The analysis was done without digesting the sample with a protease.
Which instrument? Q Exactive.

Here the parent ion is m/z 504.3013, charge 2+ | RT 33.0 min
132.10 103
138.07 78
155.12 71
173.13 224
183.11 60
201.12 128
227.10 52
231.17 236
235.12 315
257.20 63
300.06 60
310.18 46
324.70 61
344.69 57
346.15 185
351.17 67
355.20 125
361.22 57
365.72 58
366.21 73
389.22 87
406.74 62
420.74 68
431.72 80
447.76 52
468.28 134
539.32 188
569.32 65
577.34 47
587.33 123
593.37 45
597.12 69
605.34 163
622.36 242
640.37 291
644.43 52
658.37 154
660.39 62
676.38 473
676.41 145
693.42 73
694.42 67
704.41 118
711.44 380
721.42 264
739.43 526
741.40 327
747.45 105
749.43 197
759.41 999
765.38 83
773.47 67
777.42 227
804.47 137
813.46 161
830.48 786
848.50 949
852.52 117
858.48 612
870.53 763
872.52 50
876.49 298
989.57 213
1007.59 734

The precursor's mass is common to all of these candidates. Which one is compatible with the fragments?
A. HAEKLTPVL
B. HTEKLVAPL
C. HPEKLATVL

C: HPEKLATVL. The number of matched b and y ions is 6 for A, 3 for B and 11 for C.

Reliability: 99%
Ions assigned:
y1	132.10
y2	231.17
b2	235.12
b3-H2O	346.15
int(PEK)	355.20
b7++	389.22
int(PEKL)	468.28
int(PEKLA)	539.32
a5	577.34
b5-H2O	587.33
b5	605.34
int(PEKLAT)	640.37
y6	644.43
b6-H2O	658.37
b6	676.38
a7	749.43
b7-H2O	759.41
y7	773.47
b7	777.42
a8	848.50
y8-H2O	852.52
b8-H2O	858.48
y8	870.53
b8	876.49
precursor	1007.59